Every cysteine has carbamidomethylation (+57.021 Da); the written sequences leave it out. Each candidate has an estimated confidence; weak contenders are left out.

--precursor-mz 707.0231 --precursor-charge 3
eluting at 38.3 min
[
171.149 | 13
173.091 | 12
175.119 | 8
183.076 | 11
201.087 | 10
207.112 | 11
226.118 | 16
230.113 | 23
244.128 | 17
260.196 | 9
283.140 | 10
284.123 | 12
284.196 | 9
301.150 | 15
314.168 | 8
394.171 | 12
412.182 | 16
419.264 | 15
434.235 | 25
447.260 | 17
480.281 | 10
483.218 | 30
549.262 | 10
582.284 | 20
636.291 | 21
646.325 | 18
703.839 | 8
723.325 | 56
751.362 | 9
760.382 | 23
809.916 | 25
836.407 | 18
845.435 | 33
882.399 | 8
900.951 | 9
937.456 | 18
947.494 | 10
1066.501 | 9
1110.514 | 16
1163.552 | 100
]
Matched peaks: 173.09 -> a2 | 175.12 -> y1 | 183.08 -> b2-H2O | 201.09 -> b2 | 230.11 -> int. TQ | 244.13 -> int. DK | 283.14 -> int. ATQ-H2O | 284.12 -> b3-H2O | 284.20 -> int. AVL | 301.15 -> int. ATQ | 412.18 -> b4-H2O | 434.24 -> y4 | 483.22 -> b5-H2O | 549.26 -> y5 | 582.28 -> y11++ | 636.29 -> y6 | 646.33 -> y12++ | 703.84 -> y13++ | 723.33 -> y7 | 760.38 -> y14++ | 809.92 -> y15++ | 836.41 -> y8 | 845.44 -> y16++ | 900.95 -> y17-NH3++ | 937.46 -> y9 | 1066.50 -> y10 | 1163.55 -> y11
ID: EATQAVLDKPETLSSDASTR
Assignment confidence: high, 99%
Modified residues: none
Theoretical neutral mass: 2118.0441 Da
Error: +1.6 ppm
Bond coverage: 15 of 19
Species: Mus musculus

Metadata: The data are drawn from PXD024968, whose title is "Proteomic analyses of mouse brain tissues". Origin (species): Mus musculus. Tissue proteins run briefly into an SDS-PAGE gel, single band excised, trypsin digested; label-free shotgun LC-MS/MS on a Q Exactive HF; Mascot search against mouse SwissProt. The protease used was trypsin. Instrument: Q Exactive HF, HCD.